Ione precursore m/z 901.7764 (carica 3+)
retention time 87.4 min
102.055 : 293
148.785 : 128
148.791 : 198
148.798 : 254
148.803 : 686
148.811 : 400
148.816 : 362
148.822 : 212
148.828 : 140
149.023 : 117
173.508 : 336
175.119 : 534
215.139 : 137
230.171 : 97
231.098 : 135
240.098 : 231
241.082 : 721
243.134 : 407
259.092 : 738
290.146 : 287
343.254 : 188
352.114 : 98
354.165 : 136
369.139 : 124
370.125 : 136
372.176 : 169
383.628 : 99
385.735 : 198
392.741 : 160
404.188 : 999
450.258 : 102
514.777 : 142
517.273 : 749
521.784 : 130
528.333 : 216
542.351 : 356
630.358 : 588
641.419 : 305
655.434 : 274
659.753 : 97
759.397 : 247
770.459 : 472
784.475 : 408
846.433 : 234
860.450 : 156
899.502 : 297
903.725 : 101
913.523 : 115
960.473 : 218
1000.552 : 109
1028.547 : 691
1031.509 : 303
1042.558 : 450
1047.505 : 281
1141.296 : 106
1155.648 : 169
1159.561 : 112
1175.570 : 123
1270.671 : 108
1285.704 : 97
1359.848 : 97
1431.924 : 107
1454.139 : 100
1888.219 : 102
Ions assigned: 175.119: y1 | 290.146: y2 | 404.188: y3 | 517.273: y4 | 630.358: y5 | 759.397: y6 | 846.433: y7 | 960.473: y8 | 1047.505: y9 | 1175.570: y10 | 343.254: b1 | 528.333: b3 | 641.419: b4 | 770.459: b5 | 899.502: b6 | 1028.547: b7 | 1270.671: b9 | 1000.552: a7 | 354.165: int. LEE-18 | 372.176: int. LEE | 102.055: E immonium | 230.171: whole tag
Best match: (tmt)-LGQLEEELEEEQSNSELLNDR (confidence 99%)
Modifications: a TMT 6/10/11-plex tag on the N-terminus | Elemental formula: C109[13C]4H184N29[15N]O46 | Cleavages seen: 17 of 20 | Taxon: Homo sapiens | Measured neutral mass: 2702.307 Da

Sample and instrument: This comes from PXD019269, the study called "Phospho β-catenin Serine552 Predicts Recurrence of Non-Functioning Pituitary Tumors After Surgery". The sample analysed here came from Homo sapiens. Sample details: material: pituitary tumour tissue; clinical group: non-functioning pituitary tumour; extract: TiO2 phosphopeptide enrichment; tmt channels: non-invasive/non-recurrent (126), invasive (127, 129), recurrent (130); fraction: bRPLC fraction 8. The proteins were cleaved with trypsin. Instrument: LTQ Orbitrap, HCD.